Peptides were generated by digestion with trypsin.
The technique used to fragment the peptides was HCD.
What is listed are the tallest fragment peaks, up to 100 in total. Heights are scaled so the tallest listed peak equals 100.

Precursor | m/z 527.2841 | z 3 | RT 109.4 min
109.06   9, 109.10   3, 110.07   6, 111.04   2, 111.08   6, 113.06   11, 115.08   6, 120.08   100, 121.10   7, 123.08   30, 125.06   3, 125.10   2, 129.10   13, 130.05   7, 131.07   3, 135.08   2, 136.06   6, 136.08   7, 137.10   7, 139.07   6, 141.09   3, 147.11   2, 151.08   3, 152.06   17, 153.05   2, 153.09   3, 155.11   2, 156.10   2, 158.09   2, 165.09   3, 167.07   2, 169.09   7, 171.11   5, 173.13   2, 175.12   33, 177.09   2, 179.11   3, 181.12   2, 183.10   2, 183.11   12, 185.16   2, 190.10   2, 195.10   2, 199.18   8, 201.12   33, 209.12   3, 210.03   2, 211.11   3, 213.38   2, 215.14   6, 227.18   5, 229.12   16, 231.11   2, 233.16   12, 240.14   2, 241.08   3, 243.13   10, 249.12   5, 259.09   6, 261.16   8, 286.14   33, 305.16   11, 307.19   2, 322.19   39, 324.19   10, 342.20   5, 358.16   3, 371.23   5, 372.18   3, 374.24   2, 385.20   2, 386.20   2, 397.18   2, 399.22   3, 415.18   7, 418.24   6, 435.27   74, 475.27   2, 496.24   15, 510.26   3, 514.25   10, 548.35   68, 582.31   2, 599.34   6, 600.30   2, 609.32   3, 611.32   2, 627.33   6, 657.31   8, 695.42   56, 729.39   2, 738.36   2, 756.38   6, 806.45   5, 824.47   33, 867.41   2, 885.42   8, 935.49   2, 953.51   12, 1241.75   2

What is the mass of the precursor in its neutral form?
The m/z less the proton mass (1.00728), all multiplied by 3, is 1578.830 Da.

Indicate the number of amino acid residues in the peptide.
Residues: 13.

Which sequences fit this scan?
EVLGDLEEFLIFR 0.99

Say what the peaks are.
120.08 imm F, 435.27 y3, 548.35 y4, 695.42 y5, 322.19 y2, 201.12 a2, 824.47 y6, 175.12 y1, 286.14 internal LGD, 229.12 b2, 496.24 b5-H2O, 953.51 y7, 233.16 internal FL-CO, 305.16 y2-NH3, 514.25 b5, 324.19 b3-H2O, 243.13 internal LE, 199.18 internal LI-CO, 261.16 internal FL, 885.42 b8, 415.18 internal GDLE, 215.14 internal LE-CO, 627.33 b6, 418.24 y3-NH3, 599.34 a6, 756.38 b7, 259.09 internal EE, 227.18 internal LI, 342.20 b3, 806.45 y6-H2O, 171.11 internal LG, 371.23 a4, 358.16 internal DLE, 399.22 b4, 211.11 b2-H2O, 609.32 b6-H2O, 241.08 internal EE-H2O, 372.18 internal LEE, 158.09 y1-NH3, 867.41 b8-H2O, 935.49 y7-H2O, 738.36 b7-H2O, 582.31 y9-H2O++, 374.24 internal FLI